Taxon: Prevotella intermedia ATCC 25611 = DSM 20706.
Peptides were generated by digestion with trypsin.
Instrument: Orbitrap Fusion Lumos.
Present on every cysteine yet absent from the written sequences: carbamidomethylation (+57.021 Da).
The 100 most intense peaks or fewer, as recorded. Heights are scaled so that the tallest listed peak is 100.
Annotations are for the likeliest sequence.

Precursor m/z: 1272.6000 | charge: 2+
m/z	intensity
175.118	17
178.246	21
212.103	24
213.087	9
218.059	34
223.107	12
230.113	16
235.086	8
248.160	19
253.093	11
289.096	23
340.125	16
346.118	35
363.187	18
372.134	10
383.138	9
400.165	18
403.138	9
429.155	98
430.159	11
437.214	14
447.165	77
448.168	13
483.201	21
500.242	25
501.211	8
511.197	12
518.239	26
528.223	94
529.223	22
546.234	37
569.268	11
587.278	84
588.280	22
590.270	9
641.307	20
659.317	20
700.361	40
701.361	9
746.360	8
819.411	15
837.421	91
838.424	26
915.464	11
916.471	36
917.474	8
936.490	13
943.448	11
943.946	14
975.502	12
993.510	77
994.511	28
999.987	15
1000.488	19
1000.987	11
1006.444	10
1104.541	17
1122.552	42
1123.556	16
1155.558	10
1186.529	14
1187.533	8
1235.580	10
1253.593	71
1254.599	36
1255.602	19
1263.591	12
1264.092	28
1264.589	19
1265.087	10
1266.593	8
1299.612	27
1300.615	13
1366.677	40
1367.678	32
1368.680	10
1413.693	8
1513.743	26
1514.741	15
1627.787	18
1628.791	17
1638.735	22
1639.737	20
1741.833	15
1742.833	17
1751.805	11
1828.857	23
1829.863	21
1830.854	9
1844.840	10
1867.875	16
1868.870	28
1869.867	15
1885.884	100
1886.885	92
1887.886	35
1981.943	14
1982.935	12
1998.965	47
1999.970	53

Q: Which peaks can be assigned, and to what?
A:
248.160 → y2 +TK
363.187 → y3 +D
500.242 → y4 +H
587.278 → y5 +S
700.361 → y6 +I
837.421 → y7 +H
936.490 → y8 +V
993.510 → y9 +G
1122.552 → y10 +E
1253.593 → y11 +M
1366.677 → y12 +L
1513.743 → y13 +F
1627.787 → y14 +N
1741.833 → y15 +N
1828.857 → y16 +S
1885.884 → y17 +G
943.448 → y17++
1998.965 → y18 +I
999.987 → y18++
218.059 → b2 +GC
346.118 → b3 +Q
447.165 → b4 +T
546.234 → b5 +V
659.317 → b6 +I
1844.840 → b17
569.268 → y5-H2O
819.411 → y7-H2O
975.502 → y9-H2O
1104.541 → y10-H2O
1235.580 → y11-H2O
1867.875 → y17-H2O
1868.870 → y17-NH3
1981.943 → y18-NH3
1155.558 → y21-NH3++
429.155 → b4-H2O
528.223 → b5-H2O
641.307 → b6-H2O
518.239 → a5
1263.591 → parent-H2O++
1264.092 → parent-NH3++
212.103 → internal QT-H2O
230.113 → internal QT
253.093 → internal HD
289.096 → internal CQ
340.125 → internal SHD
430.159 → b4-H2O isotope
448.168 → b4 isotope
529.223 → b5-H2O isotope
588.280 → y5 isotope
701.361 → y6 isotope
838.424 → y7 isotope
943.946 → y17++ isotope
994.511 → y9 isotope
1000.488 → y18++ isotope
1000.987 → y18++ 2nd isotope
1123.556 → y10 isotope
1254.599 → y11 isotope
1255.602 → y11 2nd isotope
1264.589 → parent-NH3++ isotope
1265.087 → parent-NH3++ 2nd isotope
1367.678 → y12 isotope
1368.680 → y12 2nd isotope
1514.741 → y13 isotope
1628.791 → y14 isotope
1742.833 → y15 isotope
1829.863 → y16 isotope
1830.854 → y16 2nd isotope
1869.867 → y17-NH3 isotope
1886.885 → y17 isotope
1887.886 → y17 2nd isotope
1982.935 → y18-NH3 isotope
1999.970 → y18 isotope

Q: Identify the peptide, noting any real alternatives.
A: GCQTVIGSNNFLMEGVHISHDTK
Reliability: 99%

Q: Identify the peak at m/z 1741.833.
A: At m/z 1741.833: y15, corresponding to the last 15 residues (NNFLMEGVHISHDTK), charge 1+.

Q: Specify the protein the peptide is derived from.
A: Acyl-ACP--UDP-N-acetylglucosamine O-acyltransferase (CTM50_06060, A0A2D3NB53), residues 102 to 124; number of other genes with the same peptide: 9.

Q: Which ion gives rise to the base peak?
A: The annotation at m/z 1885.884 is y17, which stands for the last 17 residues (GSNNFLMEGVHISHDTK), charge 1+.